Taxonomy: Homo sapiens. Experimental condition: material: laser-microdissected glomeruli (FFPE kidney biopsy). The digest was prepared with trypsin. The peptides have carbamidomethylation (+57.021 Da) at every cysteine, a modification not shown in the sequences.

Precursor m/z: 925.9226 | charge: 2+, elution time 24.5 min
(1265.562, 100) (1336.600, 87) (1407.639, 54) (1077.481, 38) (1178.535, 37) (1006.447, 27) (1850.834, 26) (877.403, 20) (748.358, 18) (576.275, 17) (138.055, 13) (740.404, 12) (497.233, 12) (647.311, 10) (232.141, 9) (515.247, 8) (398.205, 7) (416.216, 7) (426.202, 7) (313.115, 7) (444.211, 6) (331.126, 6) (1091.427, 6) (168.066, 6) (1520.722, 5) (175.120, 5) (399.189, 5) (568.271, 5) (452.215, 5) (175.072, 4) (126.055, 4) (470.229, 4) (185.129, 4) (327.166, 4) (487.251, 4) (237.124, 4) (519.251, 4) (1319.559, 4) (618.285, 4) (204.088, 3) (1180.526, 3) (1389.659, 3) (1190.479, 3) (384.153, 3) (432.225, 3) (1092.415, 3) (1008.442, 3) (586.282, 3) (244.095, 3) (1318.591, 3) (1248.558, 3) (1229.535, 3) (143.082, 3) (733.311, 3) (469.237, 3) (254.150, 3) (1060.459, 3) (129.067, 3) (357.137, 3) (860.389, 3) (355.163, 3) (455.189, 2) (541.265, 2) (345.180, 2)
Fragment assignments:
  175.120 y1
  232.141 y2
  432.225 y4
  519.251 y5
  576.275 y6
  647.311 y7
  748.358 y8
  877.403 y9
  1006.447 y10
  1077.481 y11
  1178.535 y12
  1265.562 y13
  1336.600 y14
  1407.639 y15
  1520.722 y16
  129.067 b2
  244.095 b3
  331.126 b4
  444.211 b5
  515.247 b6
  586.282 b7
  1060.459 y11-NH3
  1318.591 y14-H2O
  313.115 b4-H2O
  426.202 b5-H2O
  497.233 b6-H2O
  568.271 b7-H2O
  416.216 a5
  487.251 a6
  1850.834 prec
  143.082 AA internal
  185.129 LA internal
Call: AGN[Deamidated]SLAASTAEETAGSAQ[Deamidated]GR, confident, 98%
Mods: deamidation on N3 and deamidation on Q18
Monoisotopic mass: 1849.8290 Da
Precursor error: +0.9 ppm
Cleavages seen: 17 of 19
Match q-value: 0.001
Measured neutral mass: 1849.831 Da
Order not fixed by the main ion series: A1-G2, A17-Q18